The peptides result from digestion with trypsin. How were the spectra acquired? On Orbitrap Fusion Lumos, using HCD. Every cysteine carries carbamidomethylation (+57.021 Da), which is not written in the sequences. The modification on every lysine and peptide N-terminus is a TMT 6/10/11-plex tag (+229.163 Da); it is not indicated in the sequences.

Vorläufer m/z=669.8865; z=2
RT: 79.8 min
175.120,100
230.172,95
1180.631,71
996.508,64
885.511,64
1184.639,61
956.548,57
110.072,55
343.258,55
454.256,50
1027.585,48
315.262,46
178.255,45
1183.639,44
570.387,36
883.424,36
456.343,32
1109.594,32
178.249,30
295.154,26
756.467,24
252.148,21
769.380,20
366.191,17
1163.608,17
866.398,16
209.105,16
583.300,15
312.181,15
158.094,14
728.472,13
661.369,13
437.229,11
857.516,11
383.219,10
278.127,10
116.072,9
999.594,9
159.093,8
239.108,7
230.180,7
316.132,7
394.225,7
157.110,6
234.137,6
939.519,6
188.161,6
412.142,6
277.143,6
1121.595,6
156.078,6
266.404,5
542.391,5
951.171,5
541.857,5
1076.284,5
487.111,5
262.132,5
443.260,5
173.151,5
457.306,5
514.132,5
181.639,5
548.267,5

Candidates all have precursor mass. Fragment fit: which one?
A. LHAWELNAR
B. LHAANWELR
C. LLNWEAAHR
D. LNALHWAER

C, sequence LLNWEAAHR. b and y ions matched to peaks: 3 for A, 3 for B, 15 for C and 4 for D.

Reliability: 0.99
Peaks accounted for: 110.072 H immonium, 157.110 y_1-H2O, 158.094 y_1-NH3, 159.093 W immonium, 175.120 y_1, 209.105 int(AH), 230.172 intact tag, 295.154 y_2-NH3, 312.181 y_2, 315.262 a_1, 316.132 int(WE), 343.258 b_1, 366.191 y_3-NH3, 383.219 y_3, 437.229 y_4-NH3, 454.256 y_4, 456.343 b_2, 542.391 a_3, 570.387 b_3, 583.300 y_5, 661.369 parent-NH3++, 728.472 a_4, 756.467 b_4, 769.380 y_6, 857.516 a_5, 866.398 y_7-NH3, 883.424 y_7, 885.511 b_5, 939.519 b_6-NH3, 956.548 b_6, 996.508 y_8, 999.594 a_7, 1027.585 b_7